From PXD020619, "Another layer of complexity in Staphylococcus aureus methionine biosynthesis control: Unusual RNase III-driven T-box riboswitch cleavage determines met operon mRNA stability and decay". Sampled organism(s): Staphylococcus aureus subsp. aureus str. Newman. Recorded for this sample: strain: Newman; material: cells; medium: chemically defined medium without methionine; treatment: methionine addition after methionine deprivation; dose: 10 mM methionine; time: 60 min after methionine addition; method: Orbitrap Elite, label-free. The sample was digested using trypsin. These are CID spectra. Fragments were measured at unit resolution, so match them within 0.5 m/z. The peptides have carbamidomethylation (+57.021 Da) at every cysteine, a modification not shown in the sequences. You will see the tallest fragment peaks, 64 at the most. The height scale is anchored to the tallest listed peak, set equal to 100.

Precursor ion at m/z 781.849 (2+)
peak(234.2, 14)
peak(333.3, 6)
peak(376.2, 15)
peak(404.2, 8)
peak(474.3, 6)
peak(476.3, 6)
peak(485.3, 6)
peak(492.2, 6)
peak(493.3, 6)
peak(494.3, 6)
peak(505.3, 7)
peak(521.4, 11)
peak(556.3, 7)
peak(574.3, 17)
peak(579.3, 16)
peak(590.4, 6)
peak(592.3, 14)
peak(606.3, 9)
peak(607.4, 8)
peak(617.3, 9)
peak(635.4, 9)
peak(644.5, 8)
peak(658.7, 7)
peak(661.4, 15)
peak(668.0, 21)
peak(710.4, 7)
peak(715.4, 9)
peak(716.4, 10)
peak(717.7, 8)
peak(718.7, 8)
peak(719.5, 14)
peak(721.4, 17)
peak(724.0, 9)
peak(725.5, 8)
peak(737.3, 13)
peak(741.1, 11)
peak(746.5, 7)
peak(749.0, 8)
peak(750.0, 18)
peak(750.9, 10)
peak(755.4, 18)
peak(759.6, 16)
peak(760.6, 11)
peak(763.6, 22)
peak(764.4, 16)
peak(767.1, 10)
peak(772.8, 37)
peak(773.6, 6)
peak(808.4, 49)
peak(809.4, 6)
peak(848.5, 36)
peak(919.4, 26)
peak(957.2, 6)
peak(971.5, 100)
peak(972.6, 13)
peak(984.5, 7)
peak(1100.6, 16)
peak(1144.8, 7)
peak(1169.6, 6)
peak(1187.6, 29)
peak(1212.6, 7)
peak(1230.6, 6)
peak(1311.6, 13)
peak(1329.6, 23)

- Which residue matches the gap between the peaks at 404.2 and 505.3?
  The separation is 101.1, consistent with threonine (T) at residue mass 101.0.

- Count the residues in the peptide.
  Peptide length = 14 residues.

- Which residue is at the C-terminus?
  Lysine, i.e. K.

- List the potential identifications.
  LDM[+15.9949]SEYSDTTAVSK, probability 0.99

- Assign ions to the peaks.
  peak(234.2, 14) y2
peak(333.3, 6) y3
peak(376.2, 15) b3
peak(404.2, 8) y4
peak(474.3, 6) ?
peak(476.3, 6) ?
peak(485.3, 6) ?
peak(492.2, 6) ?
peak(493.3, 6) ?
peak(494.3, 6) ?
peak(505.3, 7) y5
peak(521.4, 11) ?
peak(556.3, 7) ?
peak(574.3, 17) b5-H2O
peak(579.3, 16) ?
peak(590.4, 6) ?
peak(592.3, 14) b5
peak(606.3, 9) y6
peak(607.4, 8) ?
peak(617.3, 9) ?
peak(635.4, 9) ?
peak(644.5, 8) ?
peak(658.7, 7) ?
peak(661.4, 15) ?
peak(668.0, 21) y12^2
peak(710.4, 7) ?
peak(715.4, 9) ?
peak(716.4, 10) y13-H2O^2
peak(717.7, 8) ?
peak(718.7, 8) ?
peak(719.5, 14) ?
peak(721.4, 17) y7
peak(724.0, 9) ?
peak(725.5, 8) y13^2
peak(737.3, 13) b6-H2O
peak(741.1, 11) ?
peak(746.5, 7) ?
peak(749.0, 8) ?
peak(750.0, 18) ?
peak(750.9, 10) ?
peak(755.4, 18) b6
peak(759.6, 16) ?
peak(760.6, 11) ?
peak(763.6, 22) ?
peak(764.4, 16) ?
peak(767.1, 10) ?
peak(772.8, 37) precursor-H2O^2
peak(773.6, 6) ?
peak(808.4, 49) y8
peak(809.4, 6) y8 13C
peak(848.5, 36) ?
peak(919.4, 26) ?
peak(957.2, 6) ?
peak(971.5, 100) y9
peak(972.6, 13) y9 13C
peak(984.5, 7) ?
peak(1100.6, 16) y10
peak(1144.8, 7) ?
peak(1169.6, 6) y11-H2O
peak(1187.6, 29) y11
peak(1212.6, 7) b11-H2O
peak(1230.6, 6) b11
peak(1311.6, 13) b12-H2O
peak(1329.6, 23) b12

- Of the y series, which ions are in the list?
  y2, y3, y4, y5, y6, y7, y8, y9, y10, y11, y12 and y13.

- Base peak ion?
  mz=971.5; ion=y9; description=the last 9 residues (YSDTTAVSK), charge 1+

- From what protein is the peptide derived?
  ATP-dependent Clp protease ATP-binding subunit ClpL (clpL, Q99R88), residues 484 to 497.